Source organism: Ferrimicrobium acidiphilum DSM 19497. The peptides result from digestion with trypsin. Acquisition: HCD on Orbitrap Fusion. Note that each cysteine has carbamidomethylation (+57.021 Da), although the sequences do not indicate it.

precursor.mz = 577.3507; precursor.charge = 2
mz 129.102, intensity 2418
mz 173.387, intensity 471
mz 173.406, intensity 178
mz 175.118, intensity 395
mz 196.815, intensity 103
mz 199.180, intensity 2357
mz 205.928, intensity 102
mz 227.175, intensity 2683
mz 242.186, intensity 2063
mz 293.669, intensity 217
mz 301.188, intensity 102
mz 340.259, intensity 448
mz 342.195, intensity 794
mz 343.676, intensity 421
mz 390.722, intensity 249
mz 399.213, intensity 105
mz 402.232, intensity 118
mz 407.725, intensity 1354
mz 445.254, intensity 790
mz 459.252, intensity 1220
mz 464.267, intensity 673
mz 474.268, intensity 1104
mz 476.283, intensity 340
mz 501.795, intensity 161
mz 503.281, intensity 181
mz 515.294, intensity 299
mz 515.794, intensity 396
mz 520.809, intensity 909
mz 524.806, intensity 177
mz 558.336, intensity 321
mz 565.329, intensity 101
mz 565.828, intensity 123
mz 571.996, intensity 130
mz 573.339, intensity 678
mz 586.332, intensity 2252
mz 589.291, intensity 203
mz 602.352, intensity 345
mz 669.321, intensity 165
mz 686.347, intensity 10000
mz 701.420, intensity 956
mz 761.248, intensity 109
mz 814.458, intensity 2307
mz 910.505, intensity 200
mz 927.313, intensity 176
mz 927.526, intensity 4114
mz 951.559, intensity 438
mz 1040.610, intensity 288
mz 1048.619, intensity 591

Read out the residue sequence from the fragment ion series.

With a charge of 2+, the precursor at m/z 577.3507 amounts to 1152.687 Da as a neutral molecule.

For the y series, read from the C-terminus and start from water plus a proton (19.018):
y1 175.118: +156.100 = R
y? 474.268: +299.150 = perhaps L/I + W (order unknown)
y? 589.291: +115.023 = D
y? 686.347: +97.056 = P
y? 927.526: +241.179 = perhaps K + L/I (order unknown)
y? 1040.610: +113.084 = L/I
From the end of the y ladder to the whole peptide (MH+): 113.08 = L/I

b ions in order from the N-terminus, measured from a proton (1.007):
b2 227.175: +226.168 = perhaps L/I + L/I
b3 340.259: +113.084 = L/I

Given the precursor mass, the b ion at 340.259 and the y ion at 686.347 break bonds that are 128.10 apart: K

Reading, N- to C-terminus: LLLKPD<299.150>R (unresolved stretches are given as masses). Mass does not tell L from I, so L stands for either.

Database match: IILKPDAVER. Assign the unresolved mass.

Gap 299.150 -> AVE (299.148)
Peptide mass: 1152.687 Da (calculated).

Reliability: 99%
Annotation: y1+ 175.118; y4+ 474.268; y5+ 589.291; y6+ 686.347; y6++ 343.676; y7++ 407.725; y8+ 927.526; y8++ 464.267; y9+ 1040.610; y9++ 520.809; b2+ 227.175; b3+ 340.259; y6-NH3+ 669.321; y7-NH3++ 399.213; y8-NH3+ 910.505; a2+ 199.180; internal LK 242.186